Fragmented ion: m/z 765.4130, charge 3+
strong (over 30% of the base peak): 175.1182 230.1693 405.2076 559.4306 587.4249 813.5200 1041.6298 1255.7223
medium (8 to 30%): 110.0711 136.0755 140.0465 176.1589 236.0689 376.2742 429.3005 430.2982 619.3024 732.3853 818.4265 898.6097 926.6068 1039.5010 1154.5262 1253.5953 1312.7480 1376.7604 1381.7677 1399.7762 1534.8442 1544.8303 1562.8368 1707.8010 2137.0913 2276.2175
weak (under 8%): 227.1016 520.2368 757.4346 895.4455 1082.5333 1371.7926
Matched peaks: 175.1182 = y1, 405.2076 = y3, 520.2368 = y4, 619.3024 = y5, 732.3853 = y6, 895.4455 = y7, 1039.5010 = y9, 1154.5262 = y10, 1253.5953 = y11, 1707.8010 = y15, 587.4249 = b1, 813.5200 = b3, 926.6068 = b4, 1041.6298 = b5, 1255.7223 = b7, 1312.7480 = b8, 1399.7762 = b9, 1562.8368 = b10, 1381.7677 = b9-18, 1544.8303 = b10-18, 559.4306 = a1, 898.6097 = a4, 1534.8442 = a10, 227.1016 = internal-PE, 136.0755 = Y immonium, 230.1693 = cleaved tag
Putative peptide: (+229.16)-K(+229.16)PELDVDGSYIVDTER
Confidence in the match: high
Other possibilities: none found
Modified residues: a TMT 6/10/11-plex tag on the N-terminus and a TMT 6/10/11-plex tag on K1
Chemical formula: C95[13C]8H166N22[15N]2O34
Calculated monoisotopic mass: 2293.2207 Da
Precursor error: -1.6 ppm
Share of listed intensity explained: 79%
Bond coverage: 13 of 15
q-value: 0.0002
Protein: Rabenosyn-5 (NEMVEDRAFT_v1g111879, A7SB89)
Protein's organism: Nematostella vectensis
Order not shown by the fragments: P2-E3, T14-E15

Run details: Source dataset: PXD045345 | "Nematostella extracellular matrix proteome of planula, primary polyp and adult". Taxonomy: Nematostella vectensis. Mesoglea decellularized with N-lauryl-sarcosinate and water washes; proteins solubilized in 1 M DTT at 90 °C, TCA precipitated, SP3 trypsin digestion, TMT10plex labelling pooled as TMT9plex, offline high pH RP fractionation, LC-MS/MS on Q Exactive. Conditions of this sample: material: decellularized mesoglea (extracellular matrix). The digestion used trypsin. Source instrument: Q Exactive.